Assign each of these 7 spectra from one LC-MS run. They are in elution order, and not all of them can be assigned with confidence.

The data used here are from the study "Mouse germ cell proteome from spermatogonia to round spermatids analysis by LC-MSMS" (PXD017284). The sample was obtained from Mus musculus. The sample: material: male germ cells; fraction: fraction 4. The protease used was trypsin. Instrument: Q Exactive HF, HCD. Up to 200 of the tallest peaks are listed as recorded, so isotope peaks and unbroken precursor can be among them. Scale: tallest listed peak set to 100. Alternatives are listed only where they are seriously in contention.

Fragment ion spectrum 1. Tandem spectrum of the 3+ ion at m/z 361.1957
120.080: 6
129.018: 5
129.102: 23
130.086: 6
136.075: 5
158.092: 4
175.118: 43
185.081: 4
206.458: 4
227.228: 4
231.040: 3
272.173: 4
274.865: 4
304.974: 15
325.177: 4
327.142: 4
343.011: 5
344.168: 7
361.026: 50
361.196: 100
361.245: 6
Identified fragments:
- 175.118: y(1)
- 272.173: y(2)
- 129.102: b(2)^2
- 158.092: y(1)-NH3
- 361.196: precursor^3
- 120.080: imm F
- 136.075: imm Y
ID: KKYAGDFPR (prob. 50%)

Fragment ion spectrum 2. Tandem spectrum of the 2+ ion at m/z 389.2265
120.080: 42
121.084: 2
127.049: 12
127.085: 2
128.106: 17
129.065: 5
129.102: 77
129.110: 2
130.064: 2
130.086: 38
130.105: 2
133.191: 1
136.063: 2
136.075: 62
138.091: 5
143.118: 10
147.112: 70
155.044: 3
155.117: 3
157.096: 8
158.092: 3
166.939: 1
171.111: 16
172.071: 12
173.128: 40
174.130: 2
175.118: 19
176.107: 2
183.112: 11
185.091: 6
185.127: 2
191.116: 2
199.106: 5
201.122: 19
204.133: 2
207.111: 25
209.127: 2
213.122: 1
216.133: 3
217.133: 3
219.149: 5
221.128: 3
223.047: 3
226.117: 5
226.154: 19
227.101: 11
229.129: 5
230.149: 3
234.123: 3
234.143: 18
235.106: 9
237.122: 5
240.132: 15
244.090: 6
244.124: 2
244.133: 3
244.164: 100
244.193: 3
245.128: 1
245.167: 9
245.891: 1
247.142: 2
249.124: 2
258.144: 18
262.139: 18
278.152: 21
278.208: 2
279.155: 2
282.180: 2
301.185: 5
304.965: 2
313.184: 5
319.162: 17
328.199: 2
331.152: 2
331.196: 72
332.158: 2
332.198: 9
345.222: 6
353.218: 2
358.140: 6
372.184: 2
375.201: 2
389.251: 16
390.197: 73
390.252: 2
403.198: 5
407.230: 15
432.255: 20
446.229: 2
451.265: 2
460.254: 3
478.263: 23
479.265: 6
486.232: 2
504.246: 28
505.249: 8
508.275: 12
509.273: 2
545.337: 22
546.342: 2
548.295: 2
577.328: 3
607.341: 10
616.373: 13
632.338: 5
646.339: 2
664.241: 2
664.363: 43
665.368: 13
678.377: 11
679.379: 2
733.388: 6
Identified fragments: -
ID: unknown

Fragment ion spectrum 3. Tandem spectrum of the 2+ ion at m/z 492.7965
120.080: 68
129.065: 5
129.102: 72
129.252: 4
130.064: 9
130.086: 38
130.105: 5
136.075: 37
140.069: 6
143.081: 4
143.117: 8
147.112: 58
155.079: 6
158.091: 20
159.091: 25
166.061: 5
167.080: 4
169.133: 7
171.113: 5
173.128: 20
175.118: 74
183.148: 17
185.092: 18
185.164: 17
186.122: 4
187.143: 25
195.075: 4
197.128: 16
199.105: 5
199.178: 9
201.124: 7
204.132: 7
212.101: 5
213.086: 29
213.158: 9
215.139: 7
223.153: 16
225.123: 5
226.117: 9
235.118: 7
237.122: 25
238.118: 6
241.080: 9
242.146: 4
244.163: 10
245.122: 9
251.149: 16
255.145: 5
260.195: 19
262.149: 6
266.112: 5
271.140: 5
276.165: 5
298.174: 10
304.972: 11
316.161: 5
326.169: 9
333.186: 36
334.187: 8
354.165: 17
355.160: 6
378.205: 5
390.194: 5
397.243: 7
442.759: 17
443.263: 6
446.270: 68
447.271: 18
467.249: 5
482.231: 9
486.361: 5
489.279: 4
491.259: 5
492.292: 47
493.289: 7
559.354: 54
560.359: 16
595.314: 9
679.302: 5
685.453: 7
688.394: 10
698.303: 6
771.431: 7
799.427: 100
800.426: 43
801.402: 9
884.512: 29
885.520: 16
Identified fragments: -
ID: unidentified

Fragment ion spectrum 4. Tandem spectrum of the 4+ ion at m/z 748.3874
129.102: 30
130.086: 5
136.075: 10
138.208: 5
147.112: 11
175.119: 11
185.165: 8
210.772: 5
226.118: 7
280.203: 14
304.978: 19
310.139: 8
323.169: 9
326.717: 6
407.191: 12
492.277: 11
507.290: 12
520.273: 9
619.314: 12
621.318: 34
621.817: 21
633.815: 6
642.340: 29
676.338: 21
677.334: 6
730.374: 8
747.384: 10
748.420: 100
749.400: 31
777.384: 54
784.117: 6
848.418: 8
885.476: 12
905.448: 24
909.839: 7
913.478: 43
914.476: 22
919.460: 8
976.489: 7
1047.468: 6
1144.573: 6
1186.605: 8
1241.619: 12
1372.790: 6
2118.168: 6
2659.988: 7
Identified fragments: -
ID: no peptide assigned

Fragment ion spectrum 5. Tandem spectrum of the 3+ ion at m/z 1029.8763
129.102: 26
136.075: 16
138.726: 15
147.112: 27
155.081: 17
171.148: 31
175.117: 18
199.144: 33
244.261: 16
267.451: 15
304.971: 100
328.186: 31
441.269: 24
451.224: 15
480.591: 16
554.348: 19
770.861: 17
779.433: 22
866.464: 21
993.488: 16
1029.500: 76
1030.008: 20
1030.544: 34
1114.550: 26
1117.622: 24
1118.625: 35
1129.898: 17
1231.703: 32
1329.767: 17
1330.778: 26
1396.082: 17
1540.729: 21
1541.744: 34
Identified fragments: -
ID: no peptide assigned

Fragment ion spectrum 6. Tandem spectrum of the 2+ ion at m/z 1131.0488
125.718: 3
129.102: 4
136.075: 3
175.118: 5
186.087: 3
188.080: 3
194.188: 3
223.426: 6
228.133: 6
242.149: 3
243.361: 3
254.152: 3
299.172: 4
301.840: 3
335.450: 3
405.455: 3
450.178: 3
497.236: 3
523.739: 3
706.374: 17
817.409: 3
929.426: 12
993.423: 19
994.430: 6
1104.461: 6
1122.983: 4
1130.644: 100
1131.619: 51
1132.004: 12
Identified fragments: -
ID: none found

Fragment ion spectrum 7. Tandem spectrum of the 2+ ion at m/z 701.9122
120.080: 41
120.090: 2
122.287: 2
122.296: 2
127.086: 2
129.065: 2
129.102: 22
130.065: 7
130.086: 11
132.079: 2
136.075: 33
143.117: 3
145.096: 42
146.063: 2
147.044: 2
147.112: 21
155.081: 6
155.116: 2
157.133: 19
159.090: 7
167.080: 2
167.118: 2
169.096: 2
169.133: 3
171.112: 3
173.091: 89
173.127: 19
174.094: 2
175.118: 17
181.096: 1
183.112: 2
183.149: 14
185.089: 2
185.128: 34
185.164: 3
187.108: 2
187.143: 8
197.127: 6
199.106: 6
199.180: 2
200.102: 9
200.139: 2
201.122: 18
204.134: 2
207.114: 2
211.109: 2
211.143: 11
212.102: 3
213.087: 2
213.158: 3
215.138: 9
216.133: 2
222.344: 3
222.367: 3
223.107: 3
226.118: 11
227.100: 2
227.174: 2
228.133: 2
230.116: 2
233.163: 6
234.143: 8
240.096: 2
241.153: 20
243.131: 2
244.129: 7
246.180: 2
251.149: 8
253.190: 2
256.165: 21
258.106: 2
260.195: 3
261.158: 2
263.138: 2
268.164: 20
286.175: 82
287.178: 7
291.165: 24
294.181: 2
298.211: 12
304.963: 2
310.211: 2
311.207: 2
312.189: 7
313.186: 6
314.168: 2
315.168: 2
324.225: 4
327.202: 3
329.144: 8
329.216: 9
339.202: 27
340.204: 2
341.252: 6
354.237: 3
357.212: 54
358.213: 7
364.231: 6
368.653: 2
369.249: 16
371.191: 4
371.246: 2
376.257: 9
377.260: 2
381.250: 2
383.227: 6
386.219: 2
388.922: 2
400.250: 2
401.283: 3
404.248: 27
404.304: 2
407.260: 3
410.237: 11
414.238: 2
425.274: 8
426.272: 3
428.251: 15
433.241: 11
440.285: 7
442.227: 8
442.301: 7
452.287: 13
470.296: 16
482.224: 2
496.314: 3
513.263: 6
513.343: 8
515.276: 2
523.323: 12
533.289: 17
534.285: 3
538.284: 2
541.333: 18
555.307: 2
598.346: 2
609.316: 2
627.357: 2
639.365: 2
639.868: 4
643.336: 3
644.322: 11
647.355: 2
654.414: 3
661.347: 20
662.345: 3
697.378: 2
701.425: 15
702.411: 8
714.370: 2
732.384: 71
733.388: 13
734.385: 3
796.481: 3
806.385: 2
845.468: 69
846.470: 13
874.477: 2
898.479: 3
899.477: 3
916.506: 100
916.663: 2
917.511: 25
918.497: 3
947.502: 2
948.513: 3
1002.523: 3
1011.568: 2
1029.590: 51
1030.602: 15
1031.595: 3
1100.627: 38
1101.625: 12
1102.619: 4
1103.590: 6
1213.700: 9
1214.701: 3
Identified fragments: -
ID: no confident match